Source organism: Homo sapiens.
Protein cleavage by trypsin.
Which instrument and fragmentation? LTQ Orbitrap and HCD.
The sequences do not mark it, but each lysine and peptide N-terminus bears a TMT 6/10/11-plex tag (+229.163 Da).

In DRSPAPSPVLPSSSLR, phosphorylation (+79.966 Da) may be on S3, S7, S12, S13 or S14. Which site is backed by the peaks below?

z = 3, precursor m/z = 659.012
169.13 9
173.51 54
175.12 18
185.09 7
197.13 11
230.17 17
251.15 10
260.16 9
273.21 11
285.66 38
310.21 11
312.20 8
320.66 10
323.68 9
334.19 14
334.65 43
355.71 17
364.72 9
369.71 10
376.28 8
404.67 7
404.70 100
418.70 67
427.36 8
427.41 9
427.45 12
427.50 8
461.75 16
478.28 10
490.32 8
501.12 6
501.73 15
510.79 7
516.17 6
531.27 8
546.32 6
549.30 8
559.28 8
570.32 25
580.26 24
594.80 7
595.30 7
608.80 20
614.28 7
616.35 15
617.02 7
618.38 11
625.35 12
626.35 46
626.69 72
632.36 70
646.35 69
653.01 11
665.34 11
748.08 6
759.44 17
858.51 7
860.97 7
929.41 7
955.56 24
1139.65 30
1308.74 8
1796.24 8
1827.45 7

Supporting ion data: b3 2+ at 334.65, b5 2+ at 418.70 and y11 at 1139.65. Fit: S3, not S7. Ion evidence (b3 2+ at 334.65, b5 2+ at 418.70 and y6 at 646.35) fits S3, not S12. When tested against b3 2+ at 334.65, b5 2+ at 418.70 and y6 at 646.35, the placement at S3 holds and the placement at S13 does not. Site: S3. Peptide: DRS(ph)PAPSPVLPSSSLR.

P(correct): 0.99
Annotation:
- y1, 175.12
- y5, 549.30
- y6, 646.35
- y6 2+, 323.68
- y7, 759.44
- y8, 858.51
- y9, 955.56
- y9 2+, 478.28
- y11, 1139.65
- y11 2+, 570.32
- b2 2+, 251.15
- b3 2+, 334.65
- b5 2+, 418.70
- b9 2+, 608.80
- b10 2+, 665.34
- b3-H3PO4 2+, 285.66
- b4-H3PO4 2+, 334.19
- b5-H3PO4 2+, 369.71
- b7-H3PO4 2+, 461.75
- b7-H2O 2+, 501.73
- b10-H3PO4 2+, 616.35
- precursor-H3PO4 3+, 626.35
- precursor-H2O 3+, 653.01
- internal-PV-CO, 169.13
- internal-PS, 185.09
- internal-PV, 197.13
- internal-PVL, 310.21
- tag ion, 230.17
- precursor-H3PO4 3+ 13C, 626.69